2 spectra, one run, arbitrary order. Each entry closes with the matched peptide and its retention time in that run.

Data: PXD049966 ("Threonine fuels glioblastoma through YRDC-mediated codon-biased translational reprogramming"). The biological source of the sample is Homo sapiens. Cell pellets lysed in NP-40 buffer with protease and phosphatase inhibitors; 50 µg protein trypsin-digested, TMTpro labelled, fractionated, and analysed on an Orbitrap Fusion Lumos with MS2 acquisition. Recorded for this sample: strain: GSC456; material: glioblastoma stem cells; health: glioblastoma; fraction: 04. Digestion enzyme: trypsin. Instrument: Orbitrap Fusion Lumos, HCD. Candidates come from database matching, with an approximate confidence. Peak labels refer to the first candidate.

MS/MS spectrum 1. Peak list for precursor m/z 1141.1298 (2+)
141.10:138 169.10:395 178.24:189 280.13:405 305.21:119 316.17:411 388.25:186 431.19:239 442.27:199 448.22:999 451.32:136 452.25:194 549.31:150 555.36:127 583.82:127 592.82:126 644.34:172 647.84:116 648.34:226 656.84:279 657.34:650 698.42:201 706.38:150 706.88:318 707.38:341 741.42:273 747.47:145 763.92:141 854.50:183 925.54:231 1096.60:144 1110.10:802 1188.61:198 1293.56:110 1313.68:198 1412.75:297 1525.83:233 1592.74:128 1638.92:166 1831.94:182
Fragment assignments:
y2 280.13
y4 448.22
y6 644.34
b1 442.27
b2 555.36
b4 741.42
b5 854.50
b6 925.54
b8 1096.60
b10++ 656.84
b11++ 706.38
y4-NH3 431.19
b10-H2O++ 647.84
int(PAF) 316.17
intact tag 305.21
Sequence: [TMTpro]-HIADLAGNSEVILPVPAFN
Confidence: firm
Close rivals: n/a
Retention time: 125.6 min

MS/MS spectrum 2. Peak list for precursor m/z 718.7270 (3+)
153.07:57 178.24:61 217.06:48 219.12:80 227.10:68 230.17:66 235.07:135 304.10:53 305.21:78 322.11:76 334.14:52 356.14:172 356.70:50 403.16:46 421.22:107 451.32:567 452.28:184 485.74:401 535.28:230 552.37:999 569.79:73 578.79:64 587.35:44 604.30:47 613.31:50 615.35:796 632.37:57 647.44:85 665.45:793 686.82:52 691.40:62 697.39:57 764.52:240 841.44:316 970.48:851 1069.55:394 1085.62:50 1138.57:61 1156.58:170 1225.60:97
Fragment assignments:
y1 451.32
y2 552.37
y3 665.45
y4 764.52
y7 1085.62
b1 452.28
b2 615.35
b4 841.44
b5 970.48
b6 1069.55
b7 1156.58
y3-H2O 647.44
b7-H2O 1138.57
b8-H2O 1225.60
a2 587.35
precursor-CH4SO+++ 697.39
int(SM[Oxidation]-H2O) 217.06
int(PE) 227.10
int(SM[Oxidation]) 235.07
int(SSM[Oxidation]-H2O) 304.10
int(SSM[Oxidation]) 322.11
int(SM[Oxidation]V) 334.14
int(PEE) 356.14
intact tag 305.21
Sequence: [TMTpro]-FYPEEVSSM[Oxidation]VLTK[TMTpro]
Confidence: firm
Close rivals: n/a
Retention time: 103.6 min